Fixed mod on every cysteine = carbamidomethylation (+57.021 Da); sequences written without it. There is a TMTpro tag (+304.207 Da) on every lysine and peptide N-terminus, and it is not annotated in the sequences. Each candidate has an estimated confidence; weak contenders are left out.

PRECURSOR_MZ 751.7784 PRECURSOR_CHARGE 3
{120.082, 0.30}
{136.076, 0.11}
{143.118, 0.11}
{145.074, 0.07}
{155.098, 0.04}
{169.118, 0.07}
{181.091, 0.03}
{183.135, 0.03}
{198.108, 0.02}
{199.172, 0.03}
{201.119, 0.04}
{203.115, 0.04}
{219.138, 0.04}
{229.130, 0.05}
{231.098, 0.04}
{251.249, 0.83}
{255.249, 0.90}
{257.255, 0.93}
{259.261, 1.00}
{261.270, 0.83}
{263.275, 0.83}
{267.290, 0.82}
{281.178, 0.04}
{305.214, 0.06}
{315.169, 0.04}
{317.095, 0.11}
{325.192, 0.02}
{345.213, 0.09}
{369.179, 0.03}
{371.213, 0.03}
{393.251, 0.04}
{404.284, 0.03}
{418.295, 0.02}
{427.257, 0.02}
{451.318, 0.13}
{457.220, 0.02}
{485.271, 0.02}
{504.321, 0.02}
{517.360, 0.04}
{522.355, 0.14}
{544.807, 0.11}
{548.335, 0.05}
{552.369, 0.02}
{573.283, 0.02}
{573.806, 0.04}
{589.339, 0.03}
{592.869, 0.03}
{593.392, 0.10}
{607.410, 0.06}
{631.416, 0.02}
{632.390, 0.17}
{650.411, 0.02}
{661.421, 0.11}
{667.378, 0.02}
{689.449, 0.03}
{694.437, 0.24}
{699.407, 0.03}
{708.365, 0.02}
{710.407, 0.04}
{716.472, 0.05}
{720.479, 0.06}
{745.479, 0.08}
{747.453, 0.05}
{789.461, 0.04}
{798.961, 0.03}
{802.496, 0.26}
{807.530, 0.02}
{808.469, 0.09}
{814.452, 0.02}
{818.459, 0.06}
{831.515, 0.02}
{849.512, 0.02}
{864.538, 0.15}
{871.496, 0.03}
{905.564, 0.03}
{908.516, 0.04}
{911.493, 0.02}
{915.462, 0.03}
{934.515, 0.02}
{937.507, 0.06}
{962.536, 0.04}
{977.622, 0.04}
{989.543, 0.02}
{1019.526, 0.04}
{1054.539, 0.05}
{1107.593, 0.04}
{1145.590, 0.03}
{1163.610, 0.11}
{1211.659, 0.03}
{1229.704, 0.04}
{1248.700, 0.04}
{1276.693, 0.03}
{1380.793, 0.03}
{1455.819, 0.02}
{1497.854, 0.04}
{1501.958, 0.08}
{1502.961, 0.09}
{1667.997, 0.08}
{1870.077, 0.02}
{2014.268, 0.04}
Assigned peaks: whole tag = 305.214, b1 = 404.284, y1 = 451.318, b2 = 517.360, y2 = 522.355, y3 = 593.392, b3 = 632.390, y4 = 694.437, b4 = 745.479, b5 = 802.496, y5 = 807.530, y6 = 864.538, b6 = 962.536, y7 = 977.622, b9-H2O = 1145.590, b9 = 1163.610, b10 = 1276.693
Match: VLDLGCGSGLLGITAAK
Assignment confidence: 90%
Mass error: +3.3 ppm; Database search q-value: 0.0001; Species: Cricetulus griseus; Observed mass: 2252.313 Da

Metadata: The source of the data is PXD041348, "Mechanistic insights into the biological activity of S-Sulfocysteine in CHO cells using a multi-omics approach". Sampled organism(s): Cricetulus griseus. The sample: run type: fraction series; strain: CHO-K1 GS; material: cells; extract: tryptic peptides, high pH reversed-phase fraction; fraction: fraction 4. Digested with trypsin. The instrument was timsTOF Pro.